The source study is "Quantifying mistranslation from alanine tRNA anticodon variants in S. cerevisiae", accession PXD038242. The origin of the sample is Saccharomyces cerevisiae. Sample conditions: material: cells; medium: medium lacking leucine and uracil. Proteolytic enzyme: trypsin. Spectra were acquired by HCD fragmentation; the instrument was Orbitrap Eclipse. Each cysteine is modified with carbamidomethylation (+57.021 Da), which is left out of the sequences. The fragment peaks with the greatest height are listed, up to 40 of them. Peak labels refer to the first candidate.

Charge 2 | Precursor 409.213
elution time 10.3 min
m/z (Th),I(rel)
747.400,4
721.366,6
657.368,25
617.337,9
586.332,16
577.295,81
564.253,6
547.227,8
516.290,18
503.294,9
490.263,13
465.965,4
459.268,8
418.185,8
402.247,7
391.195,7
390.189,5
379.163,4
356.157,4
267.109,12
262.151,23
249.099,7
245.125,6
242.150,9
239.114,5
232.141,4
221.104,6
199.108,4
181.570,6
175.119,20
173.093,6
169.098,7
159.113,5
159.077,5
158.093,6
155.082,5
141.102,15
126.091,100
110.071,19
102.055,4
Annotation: 102.055 -> a1, 158.093 -> y1-NH3, 173.093 -> a2, 175.119 -> y1, 402.247 -> y3, 459.268 -> y4, 516.290 -> y5, 617.337 -> y6
Interpretation: EATGGNLR
Assignment confidence: almost certain, 99%
Lower-ranked matches: n/a
Mods: none
Intensity explained: 15%
Cleavages seen: 5 of 7
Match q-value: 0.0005
Organism: Saccharomyces cerevisiae
Order taken from the database: E1-A2, N6-L7